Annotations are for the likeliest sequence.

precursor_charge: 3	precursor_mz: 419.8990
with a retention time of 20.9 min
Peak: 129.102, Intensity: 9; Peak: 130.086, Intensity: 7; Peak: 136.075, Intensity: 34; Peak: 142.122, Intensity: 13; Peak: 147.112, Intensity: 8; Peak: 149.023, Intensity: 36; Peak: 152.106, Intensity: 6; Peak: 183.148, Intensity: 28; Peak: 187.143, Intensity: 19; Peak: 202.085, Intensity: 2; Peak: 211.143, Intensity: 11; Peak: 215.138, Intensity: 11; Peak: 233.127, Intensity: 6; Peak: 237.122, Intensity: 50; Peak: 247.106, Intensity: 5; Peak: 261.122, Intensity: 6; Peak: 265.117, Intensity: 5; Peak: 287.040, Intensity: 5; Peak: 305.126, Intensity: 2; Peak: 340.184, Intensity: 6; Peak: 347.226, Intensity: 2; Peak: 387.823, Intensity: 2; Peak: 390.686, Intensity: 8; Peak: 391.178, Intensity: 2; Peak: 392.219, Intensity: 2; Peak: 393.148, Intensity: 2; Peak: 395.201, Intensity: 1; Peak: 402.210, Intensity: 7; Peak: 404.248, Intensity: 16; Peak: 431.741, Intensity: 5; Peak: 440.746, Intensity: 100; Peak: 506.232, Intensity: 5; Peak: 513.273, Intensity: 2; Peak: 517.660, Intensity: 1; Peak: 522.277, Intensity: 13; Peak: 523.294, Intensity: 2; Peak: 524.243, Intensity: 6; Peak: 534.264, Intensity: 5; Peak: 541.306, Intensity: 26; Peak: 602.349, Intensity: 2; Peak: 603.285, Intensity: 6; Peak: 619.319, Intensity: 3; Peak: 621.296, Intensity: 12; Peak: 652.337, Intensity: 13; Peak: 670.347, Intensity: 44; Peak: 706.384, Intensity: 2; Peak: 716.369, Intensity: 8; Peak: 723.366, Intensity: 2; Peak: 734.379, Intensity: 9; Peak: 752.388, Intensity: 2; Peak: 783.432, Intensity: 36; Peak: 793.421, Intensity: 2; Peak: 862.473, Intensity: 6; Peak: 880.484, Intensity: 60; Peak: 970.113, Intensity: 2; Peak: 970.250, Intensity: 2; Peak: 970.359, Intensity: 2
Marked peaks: y1 = 147.11; y3 = 347.23; y4 = 404.25; y5 = 541.31; y6 = 670.35; y7 = 783.43; y7 2+ = 392.22; y8 = 880.48; y8 2+ = 440.75; y9 2+ = 522.28; b2 = 215.14; y1-H2O = 129.10; y1-NH3 = 130.09; y5-H2O = 523.29; y6-H2O = 652.34; y8-H2O = 862.47; y8-H2O 2+ = 431.74; y9-H2O 2+ = 513.27; a2 = 187.14; PI-CO internal = 183.15; PI internal = 211.14; YP-CO internal = 233.13; TY-CO internal = 237.12; TY-H2O internal = 247.11; YP internal = 261.12; TY internal = 265.12; PIE internal = 340.18; HGSI internal = 395.20; PIEHG internal = 534.26; PIEHGS internal = 621.30; imm(Y) = 136.08
Likeliest peptide: LTYPIEHGSIK (confidence 0.99)
Explained intensity: 80%; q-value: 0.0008; Protein: Actin (SS50377_15845, V6LIA4); Observed mass: 1256.675 Da; Residues whose order the peaks leave open: L1-T2, S9-I10

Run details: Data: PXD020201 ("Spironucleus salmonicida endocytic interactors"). Sample species: Spironucleus salmonicida. The sample: extract: native anti-HA co-immunoprecipitation eluate. Digestion was done with trypsin. Source instrument: Orbitrap Fusion Lumos.